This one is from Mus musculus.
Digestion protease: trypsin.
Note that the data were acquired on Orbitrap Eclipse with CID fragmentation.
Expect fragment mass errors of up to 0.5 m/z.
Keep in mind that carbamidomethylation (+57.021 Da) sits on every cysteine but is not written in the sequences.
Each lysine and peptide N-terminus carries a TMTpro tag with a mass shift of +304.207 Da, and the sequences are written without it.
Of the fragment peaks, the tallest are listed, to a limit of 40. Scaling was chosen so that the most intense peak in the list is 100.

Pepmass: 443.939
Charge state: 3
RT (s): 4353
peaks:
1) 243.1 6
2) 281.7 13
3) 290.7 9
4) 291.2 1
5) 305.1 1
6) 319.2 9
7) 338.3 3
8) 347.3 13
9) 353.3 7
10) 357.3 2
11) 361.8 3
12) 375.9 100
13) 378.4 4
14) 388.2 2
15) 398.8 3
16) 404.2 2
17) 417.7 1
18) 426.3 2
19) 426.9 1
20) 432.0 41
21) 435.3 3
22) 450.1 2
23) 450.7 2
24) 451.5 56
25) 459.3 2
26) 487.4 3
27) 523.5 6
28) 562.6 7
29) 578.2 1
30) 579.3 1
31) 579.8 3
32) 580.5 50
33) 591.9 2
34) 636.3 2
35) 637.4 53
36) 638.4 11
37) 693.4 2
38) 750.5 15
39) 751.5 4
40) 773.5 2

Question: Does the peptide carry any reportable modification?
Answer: Modifications to report: none.

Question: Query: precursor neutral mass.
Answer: First m/z − 1.00728, then × 3: 1328.795 Da.

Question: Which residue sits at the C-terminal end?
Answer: Lysine, K.

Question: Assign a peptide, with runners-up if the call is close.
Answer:
1) AFGGEIK 95%

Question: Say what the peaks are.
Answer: 451.5 = y1+, 693.4 = y3+, 347.3 = y3++, 750.5 = y4+, 375.9 = y4++, 523.5 = b2+, 580.5 = b3+, 290.7 = b3++, 637.4 = b4+, 319.2 = b4++, 638.4 = b4+ M+1, 751.5 = y4+ M+1